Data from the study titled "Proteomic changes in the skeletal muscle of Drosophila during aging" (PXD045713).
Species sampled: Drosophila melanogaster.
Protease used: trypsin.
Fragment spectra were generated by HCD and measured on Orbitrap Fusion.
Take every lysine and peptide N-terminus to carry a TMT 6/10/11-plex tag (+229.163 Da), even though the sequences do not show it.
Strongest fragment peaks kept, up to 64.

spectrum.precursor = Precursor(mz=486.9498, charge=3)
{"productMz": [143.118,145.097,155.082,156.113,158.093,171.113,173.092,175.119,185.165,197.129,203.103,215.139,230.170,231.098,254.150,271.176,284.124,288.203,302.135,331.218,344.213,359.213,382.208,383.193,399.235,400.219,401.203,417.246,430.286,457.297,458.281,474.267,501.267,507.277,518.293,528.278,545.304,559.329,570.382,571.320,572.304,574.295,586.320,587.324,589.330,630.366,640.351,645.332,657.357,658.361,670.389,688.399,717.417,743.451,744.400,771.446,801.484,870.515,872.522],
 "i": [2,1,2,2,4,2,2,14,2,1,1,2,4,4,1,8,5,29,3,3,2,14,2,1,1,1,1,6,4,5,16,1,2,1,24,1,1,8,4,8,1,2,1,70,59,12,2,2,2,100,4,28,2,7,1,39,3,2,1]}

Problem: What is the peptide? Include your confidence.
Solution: EVEALVATEIR
Posterior probability: 0.99
Could also be: n/a

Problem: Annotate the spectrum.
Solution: {"y1": 175.12, "y2": 288.20, "y3": 417.25, "y4": 518.29, "y5": 589.33, "y6": 688.40, "y7": 801.48, "y8": 872.52, "b1": 359.21, "b2": 458.28, "b3": 587.32, "b4": 658.36, "b5": 771.45, "b6": 870.52, "y1-NH3": 158.09, "y2-NH3": 271.18, "y3-H2O": 399.24, "y3-NH3": 400.22, "y4-NH3": 501.27, "y5-H2O": 571.32, "y5-NH3": 572.30, "y6-H2O": 670.39, "b4-H2O": 640.35, "a1": 331.22, "a2": 430.29, "a3": 559.33, "a4": 630.37, "a5": 743.45, "internal-VA-CO": 143.12, "internal-AT-CO": 145.10, "internal-AT-H2O": 155.08, "internal-VA": 171.11, "internal-AT": 173.09, "internal-TE-CO": 203.10, "internal-TE": 231.10, "internal-ATE-H2O": 284.12, "internal-ATE": 302.14, "internal-VATE": 401.20, "whole tag": 230.17}

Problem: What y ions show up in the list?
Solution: y1, y2, y3, y4, y5, y6, y7 and y8.

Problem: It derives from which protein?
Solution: Protein Obscurin (Obsc, A8DYP0), residues 593 to 603.

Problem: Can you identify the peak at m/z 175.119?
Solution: The identity of the m/z 175.119 peak is y1: the last residue (R), charge 1+.

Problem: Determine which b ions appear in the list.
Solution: b1, b2, b3, b4, b5 and b6.